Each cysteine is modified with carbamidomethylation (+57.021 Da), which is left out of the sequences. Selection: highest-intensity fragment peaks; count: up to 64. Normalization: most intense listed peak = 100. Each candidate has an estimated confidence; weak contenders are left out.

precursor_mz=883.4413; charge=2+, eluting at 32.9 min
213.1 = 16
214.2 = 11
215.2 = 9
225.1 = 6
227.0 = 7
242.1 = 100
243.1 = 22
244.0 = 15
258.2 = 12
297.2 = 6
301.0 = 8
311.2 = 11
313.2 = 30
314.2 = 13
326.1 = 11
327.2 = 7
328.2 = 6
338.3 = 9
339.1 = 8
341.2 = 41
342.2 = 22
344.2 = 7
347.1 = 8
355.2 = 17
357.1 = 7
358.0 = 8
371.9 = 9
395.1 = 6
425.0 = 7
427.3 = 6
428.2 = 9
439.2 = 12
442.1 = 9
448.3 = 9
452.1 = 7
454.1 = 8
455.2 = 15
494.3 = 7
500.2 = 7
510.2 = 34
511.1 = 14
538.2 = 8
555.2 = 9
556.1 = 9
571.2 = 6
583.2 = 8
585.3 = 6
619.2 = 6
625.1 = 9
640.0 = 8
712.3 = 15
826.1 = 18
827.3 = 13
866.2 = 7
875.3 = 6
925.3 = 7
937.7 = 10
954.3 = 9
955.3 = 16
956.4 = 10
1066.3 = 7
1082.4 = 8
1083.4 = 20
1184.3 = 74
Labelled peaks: {"338.3": "y2 +YR", "439.2": "y3 +T", "510.2": "y4 +A", "712.3": "y6 +SD", "954.3": "y8 +QN", "1082.4": "y9 +Q", "242.1": "b3 +GAL", "341.2": "b4 +V", "225.1": "b3-17", "313.2": "a4", "583.2": "b6 or y10-18(2+)", "511.1": "y4 M+1"}
Peptide call: GALVLETQQNSDATYR [0.99]
Elemental formula: C74H120N22O28
Observed mass: 1764.868 Da

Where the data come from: This one is from Bacillus subtilis subsp. subtilis NCIB 3610 = ATCC 6051 = DSM 10. Experimental condition: strain: NCIB 3610; material: pellicle biofilm cells; time: 28 h. Protease used: trypsin. Acquired with HCD fragmentation. Fragment m/z values are accurate only to about 0.5.